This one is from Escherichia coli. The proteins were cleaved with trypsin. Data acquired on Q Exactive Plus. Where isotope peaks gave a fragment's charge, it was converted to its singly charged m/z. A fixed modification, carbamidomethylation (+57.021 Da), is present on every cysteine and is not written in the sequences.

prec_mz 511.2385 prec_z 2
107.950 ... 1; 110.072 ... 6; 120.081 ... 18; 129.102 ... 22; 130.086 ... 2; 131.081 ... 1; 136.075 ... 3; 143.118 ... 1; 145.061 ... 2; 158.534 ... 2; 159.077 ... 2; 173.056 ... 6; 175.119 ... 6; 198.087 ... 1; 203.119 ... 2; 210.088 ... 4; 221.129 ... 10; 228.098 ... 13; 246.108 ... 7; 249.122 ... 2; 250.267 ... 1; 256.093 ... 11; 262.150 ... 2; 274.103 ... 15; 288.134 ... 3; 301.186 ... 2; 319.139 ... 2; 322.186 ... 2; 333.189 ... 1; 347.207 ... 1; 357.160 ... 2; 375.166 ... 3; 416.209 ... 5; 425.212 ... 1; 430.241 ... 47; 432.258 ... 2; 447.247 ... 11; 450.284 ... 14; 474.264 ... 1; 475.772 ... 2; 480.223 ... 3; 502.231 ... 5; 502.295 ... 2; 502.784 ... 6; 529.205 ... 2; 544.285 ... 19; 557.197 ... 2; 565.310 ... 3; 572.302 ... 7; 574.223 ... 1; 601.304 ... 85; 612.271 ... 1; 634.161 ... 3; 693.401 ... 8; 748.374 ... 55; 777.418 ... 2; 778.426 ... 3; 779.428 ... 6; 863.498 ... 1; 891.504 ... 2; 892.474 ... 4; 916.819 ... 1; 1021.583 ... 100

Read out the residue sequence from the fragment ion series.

For precursor m/z 511.2385 and charge 2+: neutral mass 1020.462 Da.

The y series is read from the C-terminus and starts from water plus a proton (19.018):
y1 175.119: +156.101 = R
y2 262.150: +87.031 = S
y3 333.189: +71.039 = A
y4 430.241: +97.052 = P
y5 544.285: +114.044 = N
y6 601.304: +57.019 = G
y7 748.374: +147.070 = F
End of the y ladder to MH+: 273.10 = a gap, perhaps C(+57.02) + L/I, or S + W

b ions in order from the N-terminus, measured from a proton (1.007):
b2 173.056: +172.049 = a gap, perhaps D + G
b3 274.103: +101.047 = T

The steps fix <gap 172.049>TFGNPASR, where a mass stands for residues that they leave open.

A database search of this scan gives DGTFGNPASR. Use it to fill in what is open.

172.049: DG, 172.048 by calculation
Calculated mass 1020.462 Da; observed 1020.462 Da.

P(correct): 99%
Peak identities:
imm(F): 120.081
GT-CO internal: 131.081
a2: 145.061
GT internal: 159.077
b2: 173.056
y1: 175.119
TF-CO internal: 221.129
a3: 246.108
TF internal: 249.122
b3-H2O: 256.093
y2: 262.150
b3: 274.103
FGN internal: 319.139
y3: 333.189
y8-H2O^2: 416.209
y8^2: 425.212
y4: 430.241
precursor-H2O^2: 502.231
y5: 544.285
b6-H2O: 574.223
y6: 601.304
y7: 748.374